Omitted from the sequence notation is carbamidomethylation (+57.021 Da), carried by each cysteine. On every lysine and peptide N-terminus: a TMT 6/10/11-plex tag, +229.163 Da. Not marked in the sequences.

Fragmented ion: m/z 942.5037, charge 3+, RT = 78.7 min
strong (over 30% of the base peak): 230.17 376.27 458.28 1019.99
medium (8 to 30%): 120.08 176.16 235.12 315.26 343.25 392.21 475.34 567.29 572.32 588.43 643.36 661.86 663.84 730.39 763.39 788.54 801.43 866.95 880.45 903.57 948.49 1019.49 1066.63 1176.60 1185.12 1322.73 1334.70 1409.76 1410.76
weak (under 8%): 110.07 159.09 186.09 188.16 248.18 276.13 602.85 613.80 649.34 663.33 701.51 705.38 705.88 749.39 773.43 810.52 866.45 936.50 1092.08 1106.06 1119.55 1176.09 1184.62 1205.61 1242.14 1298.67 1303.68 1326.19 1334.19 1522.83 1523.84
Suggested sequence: unknown
Observed mass: 2824.489 Da

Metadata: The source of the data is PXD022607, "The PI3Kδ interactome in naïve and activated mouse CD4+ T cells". Biological source: Mus musculus. Conditions of this sample: material: CD4+ T cell blasts; extract: streptavidin affinity purification; mixed: p110δ-AviTag vs control pull-down, unstimulated vs TCR-stimulated. Digestion enzyme: trypsin. Setup: Q Exactive Plus, HCD.